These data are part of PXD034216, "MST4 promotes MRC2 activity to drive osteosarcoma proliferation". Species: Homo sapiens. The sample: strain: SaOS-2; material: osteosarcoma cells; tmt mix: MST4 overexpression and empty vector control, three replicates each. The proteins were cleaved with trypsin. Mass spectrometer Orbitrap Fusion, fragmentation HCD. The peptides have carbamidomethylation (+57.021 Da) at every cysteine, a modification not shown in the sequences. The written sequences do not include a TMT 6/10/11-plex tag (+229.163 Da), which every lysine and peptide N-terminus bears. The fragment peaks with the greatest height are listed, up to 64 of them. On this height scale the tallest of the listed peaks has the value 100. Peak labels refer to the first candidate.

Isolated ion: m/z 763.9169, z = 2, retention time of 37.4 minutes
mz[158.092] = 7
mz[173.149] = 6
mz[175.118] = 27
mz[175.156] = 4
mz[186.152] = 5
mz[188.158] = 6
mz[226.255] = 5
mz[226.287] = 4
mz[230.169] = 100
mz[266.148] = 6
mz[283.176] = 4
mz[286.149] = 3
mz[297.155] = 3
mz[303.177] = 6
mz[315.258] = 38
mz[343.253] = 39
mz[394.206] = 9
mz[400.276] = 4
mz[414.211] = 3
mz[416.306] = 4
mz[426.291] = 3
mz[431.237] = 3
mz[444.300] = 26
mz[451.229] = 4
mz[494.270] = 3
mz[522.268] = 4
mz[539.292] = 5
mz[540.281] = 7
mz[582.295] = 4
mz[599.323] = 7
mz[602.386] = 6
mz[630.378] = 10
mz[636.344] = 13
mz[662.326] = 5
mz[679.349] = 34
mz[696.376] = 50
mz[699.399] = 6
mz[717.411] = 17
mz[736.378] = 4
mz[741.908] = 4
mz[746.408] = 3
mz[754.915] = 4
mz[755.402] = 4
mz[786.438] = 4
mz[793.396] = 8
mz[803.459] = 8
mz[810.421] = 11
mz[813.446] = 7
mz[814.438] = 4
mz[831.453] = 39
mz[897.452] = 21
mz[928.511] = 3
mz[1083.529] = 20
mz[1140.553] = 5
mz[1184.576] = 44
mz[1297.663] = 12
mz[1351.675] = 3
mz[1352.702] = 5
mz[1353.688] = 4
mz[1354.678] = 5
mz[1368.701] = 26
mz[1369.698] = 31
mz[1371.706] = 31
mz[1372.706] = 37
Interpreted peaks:
158.092: y1-NH3
175.118: y1
230.169: cleaved tag
266.148: int. PPA
286.149: y3-NH3
297.155: int. PAQ
303.177: y3
315.258: a1
343.253: b1
394.206: int. PPAQ
414.211: y4-NH3
416.306: a2
426.291: b2-H2O
431.237: y4
444.300: b2
451.229: int. PPAQG
522.268: int. PPAQGA
582.295: y6-NH3
599.323: y6
602.386: a3
630.378: b3
679.349: y7-NH3
696.376: y7
699.399: b4-H2O
717.411: b4
754.915: precursor-H2O++
755.402: precursor-NH3++
793.396: y8-NH3
803.459: a5
810.421: y8
813.446: b5-H2O
831.453: b5
897.452: y9
928.511: b6
1083.529: y10
1184.576: y11
1352.702: b11
Peptide matches:
1. ITWSNPPAQGAR: almost certain, 99%
Modifications: only the fixed ones
Precursor mass error: -0.8 ppm
Backbone bonds with an ion: 9 of 11
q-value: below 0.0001
Precursor neutral mass: 1525.819 Da